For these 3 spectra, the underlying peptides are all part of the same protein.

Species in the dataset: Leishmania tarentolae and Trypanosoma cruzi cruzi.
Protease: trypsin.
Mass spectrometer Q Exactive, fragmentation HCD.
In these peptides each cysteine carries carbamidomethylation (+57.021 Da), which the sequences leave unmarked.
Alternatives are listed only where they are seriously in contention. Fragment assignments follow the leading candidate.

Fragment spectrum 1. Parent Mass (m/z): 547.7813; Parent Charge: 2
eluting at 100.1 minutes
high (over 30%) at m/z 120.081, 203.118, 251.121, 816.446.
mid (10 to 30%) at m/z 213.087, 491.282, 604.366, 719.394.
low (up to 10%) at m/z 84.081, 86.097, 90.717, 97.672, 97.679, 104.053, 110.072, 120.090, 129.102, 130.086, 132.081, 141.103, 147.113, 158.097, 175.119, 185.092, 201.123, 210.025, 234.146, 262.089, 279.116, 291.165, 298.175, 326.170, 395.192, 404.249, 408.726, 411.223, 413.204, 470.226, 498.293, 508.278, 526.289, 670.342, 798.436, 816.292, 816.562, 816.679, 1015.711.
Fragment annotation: 147.113: y1; 234.146: y2; 291.165: y3; 404.249: y4; 491.282: y5; 604.366: y6; 719.394: y7; 816.446: y8; 408.726: y8^2; 279.116: b2; 129.102: y1-H2O; 130.086: y1-NH3; 798.436: y8-H2O; 251.121: a2; 185.092: int PD-CO; 201.123: int IS; 213.087: int PD; 326.170: int PDI; 413.204: int PDIS; 526.289: int PDISL; 84.081: imm(K-NH3); 86.097: imm(L/I); 104.053: imm(M); 120.081: imm(F)
Putative peptide: FMPDISLGSK
ID confidence: 0.99

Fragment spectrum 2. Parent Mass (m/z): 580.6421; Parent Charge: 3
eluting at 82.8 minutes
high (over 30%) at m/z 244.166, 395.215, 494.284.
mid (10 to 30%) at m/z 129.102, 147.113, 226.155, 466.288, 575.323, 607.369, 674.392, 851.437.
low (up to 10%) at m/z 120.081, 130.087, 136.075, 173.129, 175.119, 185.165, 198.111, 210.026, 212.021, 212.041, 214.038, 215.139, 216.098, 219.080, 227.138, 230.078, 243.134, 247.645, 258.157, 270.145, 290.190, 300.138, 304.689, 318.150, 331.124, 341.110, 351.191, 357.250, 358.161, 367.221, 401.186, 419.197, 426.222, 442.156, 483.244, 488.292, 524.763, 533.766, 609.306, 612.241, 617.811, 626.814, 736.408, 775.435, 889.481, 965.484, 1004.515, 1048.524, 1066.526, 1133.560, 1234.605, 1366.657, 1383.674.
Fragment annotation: 147.113: y1; 244.166: y2; 357.250: y3; 488.292: y4; 575.323: y5; 674.392: y6; 775.435: y7; 889.481: y8; 1004.515: y9; 1133.560: y10; 258.157: b2; 395.215: b3; 198.111: b3^2; 494.284: b4; 247.645: b4^2; 607.369: b5; 736.408: b6; 851.437: b7; 426.222: b7^2; 965.484: b8; 483.244: b8^2; 1066.526: b9; 533.766: b9^2; 626.814: b11^2; 1383.674: b12; 129.102: y1-H2O; 130.087: y1-NH3; 226.155: y2-H2O; 227.138: y2-NH3; 1048.524: b9-H2O; 524.763: b9-H2O^2; 1234.605: b11-H2O; 617.811: b11-H2O^2; 1366.657: b12-NH3; 367.221: a3; 466.288: a4; 215.139: int LE-CO; 216.098: int NT; 219.080: int SM; 230.078: int DN; 243.134: int LE; 300.138: int VSM-H2O; 318.150: int VSM; 331.124: int DNT; 358.161: int LED; 419.197: int TVSM
Putative peptide: RTHVLEDNTVSMIPK
ID confidence: 0.99

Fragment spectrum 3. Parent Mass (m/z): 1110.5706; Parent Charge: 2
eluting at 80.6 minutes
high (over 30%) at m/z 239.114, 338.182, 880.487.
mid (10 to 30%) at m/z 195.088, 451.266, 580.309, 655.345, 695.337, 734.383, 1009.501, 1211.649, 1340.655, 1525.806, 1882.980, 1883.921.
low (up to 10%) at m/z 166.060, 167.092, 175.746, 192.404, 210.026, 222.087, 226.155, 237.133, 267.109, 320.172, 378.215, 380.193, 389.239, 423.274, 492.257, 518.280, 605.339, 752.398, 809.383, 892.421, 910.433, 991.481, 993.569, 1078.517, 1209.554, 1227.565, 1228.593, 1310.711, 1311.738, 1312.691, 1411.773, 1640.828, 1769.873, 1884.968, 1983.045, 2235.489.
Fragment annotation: 389.239: y3; 518.280: y4; 655.345: y5; 880.487: y7; 993.569: y8; 1211.649: y10; 1310.711: y11; 1411.773: y12; 1525.806: y13; 1640.828: y14; 1769.873: y15; 1882.980: y16; 239.114: b2; 338.182: b3; 451.266: b4; 580.309: b5; 695.337: b6; 809.383: b7; 910.433: b8; 1009.501: b9; 1227.565: b11; 1340.655: b12; 320.172: b3-H2O; 892.421: b8-H2O; 991.481: b9-H2O; 1078.517: b10-H2O; 1209.554: b11-H2O; 423.274: a4; 226.155: int PK; 237.133: int HV; 267.109: int HE; 380.193: int HEL; 492.257: int PKHE; 605.339: int PKHEL; 734.383: int PKHELE
Putative peptide: THVLEDNTVSMIPKHELEK
ID confidence: 0.99

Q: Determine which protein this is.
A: Uncharacterized protein (LtaPh_1507700, A0A640KDV4, Leishmania tarentolae).

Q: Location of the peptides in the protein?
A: RTHVLEDNTVSMIPK (71-85), THVLEDNTVSMIPKHELEK (72-90), FMPDISLGSK (91-100).

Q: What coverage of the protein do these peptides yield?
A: 30 of 655 residues, which is 5%.